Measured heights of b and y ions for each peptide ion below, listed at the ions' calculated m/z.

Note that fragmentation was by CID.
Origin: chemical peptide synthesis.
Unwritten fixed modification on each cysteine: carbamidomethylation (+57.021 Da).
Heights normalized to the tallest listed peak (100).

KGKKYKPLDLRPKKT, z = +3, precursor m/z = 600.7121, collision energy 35
248.160 10 y2+
314.219 6 b3+
367.240 10 b6++
371.750 87 y6++
415.766 6 b7++
442.314 10 b4+
472.308 16 b8++
473.308 10 y4+
485.806 23 y8++
529.821 23 b9++
534.332 26 y9++
586.364 26 b10++
629.409 6 y5+
664.414 10 b11++
679.911 19 y11++
733.472 10 b6+
742.493 19 y6+
743.959 23 y12++
776.988 52 b13++
836.517 100 y14++
841.035 23 b14++
857.520 3 y7+
970.604 3 y8+
1058.636 52 b9+
1067.657 6 y9+

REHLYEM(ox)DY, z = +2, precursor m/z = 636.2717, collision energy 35
286.151 3 b2+
297.108 6 y2+
350.182 2 b5++
414.704 7 b6++
423.210 9 b3+
444.144 10 y3+
488.221 26 b7++
493.700 5 y7++
536.294 29 b4+
545.735 85 b8++
558.221 100 y8++
573.186 8 y4+
699.357 25 b5+
736.249 14 y5+
828.400 18 b6+
849.333 2 y6+
975.435 5 b7+
986.392 3 y7+
1115.435 2 y8+

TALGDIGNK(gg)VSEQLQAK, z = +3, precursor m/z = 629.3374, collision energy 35
286.176 4 b3+
346.208 1 y3+
402.217 1 y7++
458.225 2 b5+
459.293 2 y4+
492.759 2 b9++
542.293 4 b10++
571.309 4 b6+
585.809 1 b11++
587.351 3 y5+
650.331 1 b12++
658.352 8 y11++
714.894 7 y12++
716.394 3 y6+
742.373 1 b8+
772.407 4 y13++
800.918 52 y14++
803.426 16 y7+
834.931 2 b15++
857.460 100 y15++
870.450 2 b16++
892.979 1 y16++
902.494 3 y8+

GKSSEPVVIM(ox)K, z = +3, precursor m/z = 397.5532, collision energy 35
147.113 4 y1+
186.124 2 b2+
204.120 1 y3++
245.119 4 b5++
253.654 34 y4++
273.156 3 b3+
294.148 35 y2+
303.188 23 y5++
343.179 62 b7++
351.715 25 y6++
360.188 3 b4+
407.232 38 y3+
416.236 2 y7++
449.256 3 b9++
489.230 24 b5+
503.268 15 y9++
506.301 100 y4+
522.773 12 b10++
567.315 10 y10++
586.283 18 b6+
605.369 4 y5+
685.352 23 b7+
702.422 2 y6+
784.420 1 b8+

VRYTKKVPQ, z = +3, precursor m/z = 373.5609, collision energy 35
147.076 23 y1+
210.124 1 b3++
244.129 42 y2+
256.177 11 b2+
260.648 4 b4++
300.197 4 y5++
324.695 62 b5++
343.198 30 y3+
350.721 7 y6++
388.742 28 b6++
419.240 7 b3+
432.253 13 y7++
438.277 80 b7++
471.293 23 y4+
486.803 100 b8++
510.303 8 y8++
520.288 20 b4+
599.388 6 y5+
648.383 8 b5+
875.546 3 b7+